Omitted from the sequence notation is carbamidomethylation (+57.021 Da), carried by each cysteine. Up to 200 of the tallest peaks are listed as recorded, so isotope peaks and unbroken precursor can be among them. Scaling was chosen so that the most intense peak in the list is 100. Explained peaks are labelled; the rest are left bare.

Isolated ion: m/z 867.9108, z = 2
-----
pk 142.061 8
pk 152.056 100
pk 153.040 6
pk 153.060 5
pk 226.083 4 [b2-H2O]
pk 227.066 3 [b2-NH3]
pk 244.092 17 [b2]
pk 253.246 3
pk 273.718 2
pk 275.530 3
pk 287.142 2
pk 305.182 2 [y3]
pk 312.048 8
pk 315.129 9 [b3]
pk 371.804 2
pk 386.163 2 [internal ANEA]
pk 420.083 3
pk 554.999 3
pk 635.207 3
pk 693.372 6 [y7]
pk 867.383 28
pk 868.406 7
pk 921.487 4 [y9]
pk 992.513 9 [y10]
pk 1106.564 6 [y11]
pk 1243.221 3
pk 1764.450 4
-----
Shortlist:
- DQANEANAQ[Deamidated]VSSLTSAK: probable
Mods: deamidation on Q9 | Monoisotopic mass: 1733.8068 Da | Precursor mass error: +0.2 ppm | Share of listed intensity explained: 25% | Bonds covered: 7 of 16 | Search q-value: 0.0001 | Source protein: Myosin-4 (unc-54, P02566) | Position in protein: 1720-1736 | Precursor neutral mass: 1733.807 Da | Order not fixed by the main ion series: D1-Q2, N4-A6, Q9-V10, S11-T14, S15-K17

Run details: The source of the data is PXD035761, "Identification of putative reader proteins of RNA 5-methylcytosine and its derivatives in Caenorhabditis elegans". The specimen is from Caenorhabditis elegans. Recorded for this sample: material: whole worm lysate, RNA bait pulldown; time: gravid adult; medium: NGM plates with E. coli HB101. Protein cleavage by trypsin. Run on Q Exactive. Fragments with a clear isotope pattern were recalculated as singly charged ions.